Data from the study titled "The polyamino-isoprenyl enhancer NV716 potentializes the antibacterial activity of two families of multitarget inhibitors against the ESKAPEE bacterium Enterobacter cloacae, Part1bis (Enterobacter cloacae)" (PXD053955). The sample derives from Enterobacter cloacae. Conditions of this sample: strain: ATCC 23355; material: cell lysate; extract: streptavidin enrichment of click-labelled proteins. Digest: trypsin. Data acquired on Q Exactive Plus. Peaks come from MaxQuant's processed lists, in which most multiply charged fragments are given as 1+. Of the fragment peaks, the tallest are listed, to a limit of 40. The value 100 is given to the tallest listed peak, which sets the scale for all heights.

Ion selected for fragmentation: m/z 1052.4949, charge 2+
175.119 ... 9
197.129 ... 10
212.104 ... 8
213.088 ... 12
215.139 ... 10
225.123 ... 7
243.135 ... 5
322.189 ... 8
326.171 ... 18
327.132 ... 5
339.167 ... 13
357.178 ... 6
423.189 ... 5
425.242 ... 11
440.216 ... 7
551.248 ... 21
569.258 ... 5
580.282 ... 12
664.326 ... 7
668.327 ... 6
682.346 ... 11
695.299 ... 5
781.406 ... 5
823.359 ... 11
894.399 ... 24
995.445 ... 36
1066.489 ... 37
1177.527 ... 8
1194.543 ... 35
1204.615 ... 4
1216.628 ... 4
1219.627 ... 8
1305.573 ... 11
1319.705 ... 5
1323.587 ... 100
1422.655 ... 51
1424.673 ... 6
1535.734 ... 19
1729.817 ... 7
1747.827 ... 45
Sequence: EINPDLVEQATAQDEEFR
Conf.: confident, 99%
Modified residues: none; Formula: C89H138N24O35; Monoisotopic mass: 2102.9756 Da; Explained intensity: 92%; From protein: DNA recombination protein RmuC (rmuC, A0A7H8UAK7); Neutral mass: 2102.975 Da
Peaks accounted for:
175.119 → y1
212.104 → internal NP
213.088 → internal PD
215.139 → a2
225.123 → b2-H2O
243.135 → b2
322.189 → y2
326.171 → internal PDL
327.132 → internal NPD
339.167 → b3-H2O
357.178 → b3
425.242 → internal PDLV
440.216 → internal INPD
551.248 → b5-H2O
569.258 → b5
580.282 → y4
664.326 → b6-H2O
682.346 → b6
695.299 → y5
781.406 → b7
823.359 → y6
894.399 → y7
995.445 → y8
1066.489 → y9
1177.527 → y10-NH3
1194.543 → y10
1305.573 → y11-H2O
1323.587 → y11
1422.655 → y12
1535.734 → y13
1729.817 → y15-H2O
1747.827 → y15